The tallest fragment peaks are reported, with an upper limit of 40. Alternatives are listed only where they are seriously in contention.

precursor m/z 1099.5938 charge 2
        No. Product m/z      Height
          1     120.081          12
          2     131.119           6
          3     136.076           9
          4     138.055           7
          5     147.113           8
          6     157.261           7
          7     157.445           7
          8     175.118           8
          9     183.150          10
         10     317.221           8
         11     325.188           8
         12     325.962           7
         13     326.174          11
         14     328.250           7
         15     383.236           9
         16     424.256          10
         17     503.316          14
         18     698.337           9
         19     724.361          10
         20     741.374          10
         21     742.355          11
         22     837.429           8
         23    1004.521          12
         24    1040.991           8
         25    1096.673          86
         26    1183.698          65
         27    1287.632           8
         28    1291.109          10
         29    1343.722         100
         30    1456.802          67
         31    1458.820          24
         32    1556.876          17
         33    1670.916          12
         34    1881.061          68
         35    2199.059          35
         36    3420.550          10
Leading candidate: DTTPLN(deam)VLC(cam)SPGIQVVSVGIK
Estimated confidence: favoured
Precursor neutral mass: 2197.173 Da
Fragment annotation: y1 at 147.113, y3 at 317.221, y5 at 503.316, b7-H2O at 724.361, b7 at 742.355, b8-H2O at 837.429, y11 at 1096.673, y12 at 1183.698, y13 at 1343.722, y14 at 1456.802, y16 at 1670.916, y18 at 1881.061

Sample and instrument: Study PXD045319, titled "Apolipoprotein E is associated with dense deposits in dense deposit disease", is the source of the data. The origin of the sample is Homo sapiens. Digestion enzyme: trypsin.